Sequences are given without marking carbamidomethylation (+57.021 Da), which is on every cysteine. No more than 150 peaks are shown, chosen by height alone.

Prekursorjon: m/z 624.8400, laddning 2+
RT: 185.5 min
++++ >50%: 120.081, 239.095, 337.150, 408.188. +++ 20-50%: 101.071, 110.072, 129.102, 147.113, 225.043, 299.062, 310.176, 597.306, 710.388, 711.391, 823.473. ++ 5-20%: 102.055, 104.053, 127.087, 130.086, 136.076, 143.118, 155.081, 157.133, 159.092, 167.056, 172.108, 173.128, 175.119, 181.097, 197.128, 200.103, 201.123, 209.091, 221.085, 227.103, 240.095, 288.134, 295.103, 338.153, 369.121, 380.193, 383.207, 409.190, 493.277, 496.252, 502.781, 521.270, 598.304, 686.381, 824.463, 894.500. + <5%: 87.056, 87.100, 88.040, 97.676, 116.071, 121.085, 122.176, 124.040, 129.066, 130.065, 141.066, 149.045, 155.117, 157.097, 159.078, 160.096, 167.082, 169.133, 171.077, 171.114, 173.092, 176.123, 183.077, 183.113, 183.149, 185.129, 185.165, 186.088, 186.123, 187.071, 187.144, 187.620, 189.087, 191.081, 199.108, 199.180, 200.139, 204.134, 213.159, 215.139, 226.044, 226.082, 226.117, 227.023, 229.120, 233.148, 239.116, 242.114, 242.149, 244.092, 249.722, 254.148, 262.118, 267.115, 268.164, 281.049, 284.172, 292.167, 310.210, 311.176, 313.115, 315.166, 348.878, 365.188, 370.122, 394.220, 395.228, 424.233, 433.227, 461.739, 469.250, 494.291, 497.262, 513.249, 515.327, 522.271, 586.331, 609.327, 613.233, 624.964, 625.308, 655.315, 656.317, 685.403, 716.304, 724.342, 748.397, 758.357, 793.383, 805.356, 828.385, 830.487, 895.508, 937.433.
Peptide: Q[Deamidated]PQAIITWYK
Certainty: 85%
Chemical formula: C60H89N13O16
Monoisotopic mass: 1247.6550 Da
Error: +8.3 ppm
Bond coverage: 8 of 9
Species: Homo sapiens
Precursor neutral mass: 1247.665 Da
Peaks accounted for:
mz,ion
337.150,b3-H2O
408.188,b4-H2O
710.388,y5
129.102,y1-H2O
310.176,y2
597.306,y4
101.071,imm Q
147.113,y1
823.473,y6
711.391,y5 iso1
338.153,b3-H2O iso1
136.076,imm Y
159.092,imm W
130.086,y1-NH3
502.781,y8-H2O++
102.055,a1
496.252,y3
598.304,y4 iso1
409.190,b4-H2O iso1
209.091,b2-H2O
894.500,y7
227.103,b2
521.270,b5-H2O
895.508,y7 iso1
292.167,y2-H2O
522.271,b5-H2O iso1
199.108,a2
311.176,y2 iso1
160.096,imm W iso1

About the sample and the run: The specimen is from Homo sapiens. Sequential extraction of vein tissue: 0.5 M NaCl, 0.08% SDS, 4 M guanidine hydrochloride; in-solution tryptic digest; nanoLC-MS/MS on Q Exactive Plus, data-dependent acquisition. The sample: material: saphenous vein tissue; clinical group: normal saphenous vein; extract: 4 M guanidine hydrochloride extract. For digestion, trypsin was used. Ion dissociation was performed by HCD.